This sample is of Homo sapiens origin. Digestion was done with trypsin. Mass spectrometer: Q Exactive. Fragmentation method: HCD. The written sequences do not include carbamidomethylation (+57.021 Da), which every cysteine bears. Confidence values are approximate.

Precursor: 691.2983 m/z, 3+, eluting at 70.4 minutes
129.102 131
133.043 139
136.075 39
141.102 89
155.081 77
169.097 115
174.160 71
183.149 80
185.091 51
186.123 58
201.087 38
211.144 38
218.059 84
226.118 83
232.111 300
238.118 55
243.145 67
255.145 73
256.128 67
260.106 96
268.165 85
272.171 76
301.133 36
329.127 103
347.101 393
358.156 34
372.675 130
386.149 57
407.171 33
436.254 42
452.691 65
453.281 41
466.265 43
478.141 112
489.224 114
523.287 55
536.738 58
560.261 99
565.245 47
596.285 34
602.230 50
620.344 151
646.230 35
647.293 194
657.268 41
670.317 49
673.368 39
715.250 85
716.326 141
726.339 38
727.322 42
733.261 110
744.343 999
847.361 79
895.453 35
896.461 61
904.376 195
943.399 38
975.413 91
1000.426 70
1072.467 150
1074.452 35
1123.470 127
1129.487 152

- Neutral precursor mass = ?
  It is 2070.873 Da, since (m/z − 1.00728) × 3 gives that value.

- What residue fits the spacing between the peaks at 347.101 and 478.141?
  Delta = 131.040; match: methionine (M) (residue mass 131.040).

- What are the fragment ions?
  [(272.171, "y2"), (489.224, "y4"), (560.261, "y5"), (647.293, "y6"), (744.343, "y7"), (372.675, "y7++"), (904.376, "y8"), (452.691, "y8++"), (975.413, "y9"), (1072.467, "y10"), (536.738, "y10++"), (1129.487, "y11"), (565.245, "y11++"), (670.317, "y13++"), (218.059, "b2"), (347.101, "b3"), (478.141, "b4"), (646.230, "b6"), (733.261, "b7"), (943.399, "b9"), (1000.426, "b10"), (255.145, "y2-NH3"), (726.339, "y7-H2O"), (727.322, "y7-NH3"), (715.250, "b7-H2O"), (133.043, "a1"), (141.102, "int(PA-CO)"), (155.081, "int(GP)"), (169.097, "int(PA)"), (183.149, "int(PL-CO)"), (185.091, "int(SP)"), (211.144, "int(PL)"), (226.118, "int(GPA)"), (238.118, "int(PAS-H2O)"), (256.128, "int(PAS)"), (268.165, "int(PLG)"), (329.127, "int(PAC)"), (386.149, "int(GPAC)"), (436.254, "int(PLGPA)"), (466.265, "int(PASPL)"), (523.287, "int(PASPLG)"), (596.285, "int(PLGPAC)")]

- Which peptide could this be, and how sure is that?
  CGEMPASPLGPACPSAGCPR [very strong, 99%]

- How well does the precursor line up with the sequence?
  Error in ppm: -0.6 (calculated m/z 691.2987).

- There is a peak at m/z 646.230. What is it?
  mz=646.230; ion=b6; description=the first 6 residues (CGEMPA), charge 1+